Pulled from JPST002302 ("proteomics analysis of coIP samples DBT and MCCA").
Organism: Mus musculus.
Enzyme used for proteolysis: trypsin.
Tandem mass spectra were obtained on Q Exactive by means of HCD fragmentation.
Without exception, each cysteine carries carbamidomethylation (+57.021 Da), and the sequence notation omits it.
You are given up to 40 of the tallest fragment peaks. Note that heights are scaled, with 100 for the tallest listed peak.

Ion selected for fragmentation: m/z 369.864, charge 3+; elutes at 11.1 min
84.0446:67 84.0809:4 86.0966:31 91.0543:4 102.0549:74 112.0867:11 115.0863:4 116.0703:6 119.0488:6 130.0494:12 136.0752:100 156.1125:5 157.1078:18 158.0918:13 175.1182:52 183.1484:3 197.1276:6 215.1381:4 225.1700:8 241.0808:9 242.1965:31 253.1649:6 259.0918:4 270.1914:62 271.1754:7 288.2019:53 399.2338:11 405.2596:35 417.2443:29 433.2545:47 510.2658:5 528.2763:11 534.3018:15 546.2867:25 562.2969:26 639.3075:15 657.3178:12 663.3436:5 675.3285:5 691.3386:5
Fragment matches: {"175.1182": "y1", "288.2019": "y2", "417.2443": "y3", "546.2867": "y4", "675.3285": "y5", "270.1914": "b2", "433.2545": "b3", "562.2969": "b4", "691.3386": "b5", "157.1078": "y1-H2O", "158.0918": "y1-NH3", "271.1754": "y2-NH3", "399.2338": "y3-H2O", "528.2763": "y4-H2O", "657.3178": "y5-H2O", "253.1649": "b2-NH3", "242.1965": "a2", "405.2596": "a3", "534.3018": "a4", "663.3436": "a5", "241.0808": "int. EE-H2O", "259.0918": "int. EE", "84.0446": "Imm-E-H2O", "86.0966": "Imm-L/I", "102.0549": "Imm-E", "112.0867": "Imm-R-NH3", "136.0752": "Imm-Y"}
Rank 1: RLYEEEIR
Conf.: 85%
Other candidates: something else, 15%
Monoisotopic mass: 1106.5720 Da; Stretches of unproven order: R1-L2